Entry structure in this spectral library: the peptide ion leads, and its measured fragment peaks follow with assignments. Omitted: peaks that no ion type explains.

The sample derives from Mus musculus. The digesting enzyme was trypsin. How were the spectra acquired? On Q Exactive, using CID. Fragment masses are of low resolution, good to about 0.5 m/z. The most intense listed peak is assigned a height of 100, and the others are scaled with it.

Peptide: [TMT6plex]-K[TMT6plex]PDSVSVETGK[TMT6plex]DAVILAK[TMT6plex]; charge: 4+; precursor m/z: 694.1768
376.31 23 y(1)+
400.36 97 b(3)++
430.36 4 y(2)-NH3+
443.74 8 b(4)++
447.36 36 y(2)+
448.34 8 y(2)+ isotope
493.52 10 b(5)++
537.00 24 b(6)++
559.54 4 a(1)+
560.47 41 y(3)+
561.45 10 y(3)+ isotope
586.51 16 b(7)++
606.43 10 b(11)+++
644.54 100 b(12)+++
651.07 29 b(8)++
668.16 51 b(13)+++
673.58 6 y(4)+
701.31 61 b(9)++ or b(14)+++
737.69 26 y(10)++
739.02 80 b(15)+++
772.70 13 y(5)+
773.64 7 y(5)+ isotope
776.76 28 b(16)+++
799.58 6 b(3)+
801.90 12 y(11)++
843.60 25 y(6)+
844.62 9 y(6)+ isotope
851.77 13 y(12)++
895.29 26 y(13)++
958.70 7 y(7)+
959.81 5 y(7)+ isotope
966.05 6 b(12)++
988.37 75 y(15)++
1051.39 15 b(14)++
1094.43 18 y(17)++
ID confidence: very high